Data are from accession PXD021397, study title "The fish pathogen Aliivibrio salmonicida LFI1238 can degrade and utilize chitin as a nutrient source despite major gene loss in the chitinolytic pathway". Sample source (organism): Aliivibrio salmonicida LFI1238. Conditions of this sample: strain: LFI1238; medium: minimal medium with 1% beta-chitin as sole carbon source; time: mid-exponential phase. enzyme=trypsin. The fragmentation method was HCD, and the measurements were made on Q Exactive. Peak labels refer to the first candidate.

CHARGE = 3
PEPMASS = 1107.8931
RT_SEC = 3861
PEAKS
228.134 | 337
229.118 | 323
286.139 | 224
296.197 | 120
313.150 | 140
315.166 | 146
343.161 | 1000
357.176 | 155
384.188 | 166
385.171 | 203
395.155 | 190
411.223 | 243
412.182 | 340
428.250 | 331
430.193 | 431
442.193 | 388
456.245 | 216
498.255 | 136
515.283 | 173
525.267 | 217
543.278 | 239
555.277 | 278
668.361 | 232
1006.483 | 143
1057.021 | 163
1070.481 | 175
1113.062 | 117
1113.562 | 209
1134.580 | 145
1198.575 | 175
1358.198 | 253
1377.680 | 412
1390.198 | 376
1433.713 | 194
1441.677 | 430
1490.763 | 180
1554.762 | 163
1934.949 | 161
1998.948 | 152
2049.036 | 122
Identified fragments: 1070.481 = y8, 1198.575 = y9, 1441.677 = y11, 1554.762 = y12, 1998.948 = y16, 1113.062 = y18^2+, 1390.198 = y23^2+, 1433.713 = y24^2+, 228.134 = b3, 343.161 = b4, 456.245 = b5, 543.278 = b6, 1006.483 = y8-CH4SO, 1134.580 = y9-CH4SO, 1377.680 = y11-CH4SO, 1490.763 = y12-CH4SO, 1934.949 = y16-CH4SO, 1358.198 = y23-CH4SO^2+, 525.267 = b6-H2O, 315.166 = a4, 428.250 = a5, 515.283 = a6, 286.139 = int. GLD, 313.150 = int. PTN, 357.176 = int. NEL, 442.193 = int. PTNE, 555.277 = int. PTNEL, 668.361 = int. PTNELL, 1113.562 = y18^2+ M+1
Putative peptide: GGLDLSPTNELLIDESLIGWKEYEM[Oxidation]EVVR (fairly confident)
Modified residues: oxidation on M25
Backbone bonds with an ion: 10 of 28
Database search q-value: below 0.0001
Protein match: Carbamoyl phosphate synthase large chain (carB, B6END0)
Protein's organism: Aliivibrio salmonicida
Precursor neutral mass: 3320.657 Da